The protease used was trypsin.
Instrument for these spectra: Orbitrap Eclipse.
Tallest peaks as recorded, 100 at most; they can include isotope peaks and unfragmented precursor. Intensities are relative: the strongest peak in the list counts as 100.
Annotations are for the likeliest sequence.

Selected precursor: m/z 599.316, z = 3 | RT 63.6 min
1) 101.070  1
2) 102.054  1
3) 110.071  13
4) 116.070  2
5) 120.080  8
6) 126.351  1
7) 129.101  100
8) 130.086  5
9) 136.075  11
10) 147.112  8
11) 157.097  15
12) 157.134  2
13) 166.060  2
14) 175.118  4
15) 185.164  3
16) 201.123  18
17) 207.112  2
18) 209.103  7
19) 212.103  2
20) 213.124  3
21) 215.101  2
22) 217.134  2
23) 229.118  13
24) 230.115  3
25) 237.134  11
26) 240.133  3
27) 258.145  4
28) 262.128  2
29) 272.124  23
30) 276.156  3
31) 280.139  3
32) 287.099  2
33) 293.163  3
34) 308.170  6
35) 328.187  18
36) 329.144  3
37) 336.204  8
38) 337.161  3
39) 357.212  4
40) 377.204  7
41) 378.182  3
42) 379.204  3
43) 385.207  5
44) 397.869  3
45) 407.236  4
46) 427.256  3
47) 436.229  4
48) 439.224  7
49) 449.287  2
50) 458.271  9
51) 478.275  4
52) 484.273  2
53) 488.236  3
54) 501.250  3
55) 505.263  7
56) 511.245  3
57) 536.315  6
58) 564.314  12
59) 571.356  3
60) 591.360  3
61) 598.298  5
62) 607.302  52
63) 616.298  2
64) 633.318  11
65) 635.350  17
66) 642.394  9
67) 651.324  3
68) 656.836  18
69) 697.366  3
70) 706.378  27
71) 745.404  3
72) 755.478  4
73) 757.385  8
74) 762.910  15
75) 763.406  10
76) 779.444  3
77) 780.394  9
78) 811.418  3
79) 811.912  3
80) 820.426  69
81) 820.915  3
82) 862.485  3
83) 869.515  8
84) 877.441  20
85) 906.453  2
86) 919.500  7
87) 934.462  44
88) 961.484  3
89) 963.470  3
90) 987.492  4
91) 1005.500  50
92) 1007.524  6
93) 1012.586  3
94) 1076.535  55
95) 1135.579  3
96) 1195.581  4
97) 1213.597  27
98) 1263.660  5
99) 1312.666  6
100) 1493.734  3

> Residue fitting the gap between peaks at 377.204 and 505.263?
The observed gap, 128.059, agrees with the residue mass of glutamine (Q), 128.059.

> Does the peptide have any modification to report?
No modifications to list.

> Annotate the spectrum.
mz,ion
147.112,y1
276.156,y2
377.204,y3
505.263,y4
633.318,y5
780.394,y6
877.441,y7
439.224,y7²⁺
934.462,y8
1005.500,y9
1076.535,y10
1213.597,y11
607.302,y11²⁺
1312.666,y12
656.836,y12²⁺
706.378,y13²⁺
762.910,y14²⁺
820.426,y15²⁺
157.097,b2
272.124,b3
385.207,b4
484.273,b5
862.485,b9
919.500,b10
130.086,y1-NH3
258.145,y2-H2O
488.236,y4-NH3
616.298,y5-NH3
987.492,y9-H2O
1195.581,y11-H2O
697.366,y13-H2O²⁺
811.418,y15-H2O²⁺
129.101,a2
357.212,a4
201.123,int. DL-CO
209.103,int. HA
212.103,int. QT-H2O
215.101,int. VD
229.118,int. DL
230.115,int. QT
237.134,int. VH
280.139,int. HAA
308.170,int. VHA
328.187,int. VDL
336.204,int. VVH
337.161,int. HAAG
427.256,int. VDLV
449.287,int. LVVH
101.070,imm. Q
102.054,imm. E
110.071,imm. H
120.080,imm. F
763.406,y14²⁺ isotope

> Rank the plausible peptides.
GVDLVVHAAGPFQQTEK
Est. probability: 0.99
Alternatives: none close

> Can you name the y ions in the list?
y1, y2, y3, y4, y5, y6, y7, y8, y9, y10, y11, y12, y13, y14 and y15.